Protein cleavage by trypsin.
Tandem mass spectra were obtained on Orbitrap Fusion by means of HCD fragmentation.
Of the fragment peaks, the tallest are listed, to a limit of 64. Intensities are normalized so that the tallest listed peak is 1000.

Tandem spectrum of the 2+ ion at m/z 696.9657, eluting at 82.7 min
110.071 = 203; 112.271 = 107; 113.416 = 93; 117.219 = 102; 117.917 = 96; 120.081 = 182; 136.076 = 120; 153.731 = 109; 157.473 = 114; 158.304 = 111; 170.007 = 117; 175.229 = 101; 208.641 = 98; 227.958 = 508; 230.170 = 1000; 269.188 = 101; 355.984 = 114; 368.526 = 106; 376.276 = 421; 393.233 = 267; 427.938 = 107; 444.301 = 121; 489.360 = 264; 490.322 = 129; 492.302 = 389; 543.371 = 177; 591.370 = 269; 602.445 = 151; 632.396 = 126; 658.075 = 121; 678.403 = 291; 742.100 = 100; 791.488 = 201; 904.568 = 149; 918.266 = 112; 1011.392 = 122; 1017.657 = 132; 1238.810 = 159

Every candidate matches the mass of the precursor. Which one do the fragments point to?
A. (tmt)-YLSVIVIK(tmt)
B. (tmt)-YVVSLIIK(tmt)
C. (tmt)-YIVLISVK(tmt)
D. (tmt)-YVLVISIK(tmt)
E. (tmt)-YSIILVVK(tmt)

Candidate B: (tmt)-YVVSLIIK(tmt). How many b and y ions does each candidate match? 5 for A, 10 for B, 3 for C, 6 for D and 3 for E.

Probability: 0.99
Matched peaks:
136.076 → Y immonium
230.170 → intact tag
376.276 → y(1)
393.233 → b(1)
489.360 → y(2)
492.302 → b(2)
591.370 → b(3)
602.445 → y(3)
678.403 → b(4)
791.488 → b(5)
904.568 → b(6)
1017.657 → b(7)